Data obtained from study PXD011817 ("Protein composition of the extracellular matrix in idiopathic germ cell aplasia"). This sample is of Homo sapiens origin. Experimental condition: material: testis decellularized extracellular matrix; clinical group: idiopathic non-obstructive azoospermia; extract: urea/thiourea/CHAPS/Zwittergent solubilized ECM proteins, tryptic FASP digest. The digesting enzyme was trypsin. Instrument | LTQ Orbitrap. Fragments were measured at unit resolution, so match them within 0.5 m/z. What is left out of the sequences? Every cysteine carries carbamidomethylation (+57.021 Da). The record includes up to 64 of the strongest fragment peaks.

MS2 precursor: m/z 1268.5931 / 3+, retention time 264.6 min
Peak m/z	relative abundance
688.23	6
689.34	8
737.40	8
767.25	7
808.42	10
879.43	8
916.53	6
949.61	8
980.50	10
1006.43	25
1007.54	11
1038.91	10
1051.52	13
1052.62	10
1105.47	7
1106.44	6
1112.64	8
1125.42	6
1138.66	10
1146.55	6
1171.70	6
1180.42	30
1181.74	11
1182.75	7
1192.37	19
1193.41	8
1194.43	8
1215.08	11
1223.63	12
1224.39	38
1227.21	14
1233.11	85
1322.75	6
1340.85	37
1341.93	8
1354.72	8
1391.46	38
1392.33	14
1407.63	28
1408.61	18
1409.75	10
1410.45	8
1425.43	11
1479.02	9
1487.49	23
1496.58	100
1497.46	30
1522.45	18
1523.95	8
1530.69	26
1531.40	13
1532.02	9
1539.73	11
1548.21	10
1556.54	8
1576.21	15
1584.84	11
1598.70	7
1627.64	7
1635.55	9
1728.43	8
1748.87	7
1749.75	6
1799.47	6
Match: CP(+15.99)DYTCPITFSSPADITILLDGSASVGSHNFDTTK
Confidence: less likely
Observed mass: 3802.757 Da
Annotated peaks: 1496.58 y29²⁺, 1391.46 y27²⁺, 1340.85 y26²⁺, 1180.42 y23²⁺, 1407.63 y14, 1006.43 y9, 1192.37 y11, 1408.61 y14 M+1, 1522.45 y15, 1576.21 y30²⁺, 1531.40 b29-H2O²⁺, 1223.63 y24²⁺, 1007.54 y9 M+1, 1038.91 y20²⁺, 1635.55 y16, 1728.43 b32²⁺ or b15, 1193.41 y11 M+1, 1748.87 y17, 1105.47 y10, 1749.75 y17 M+1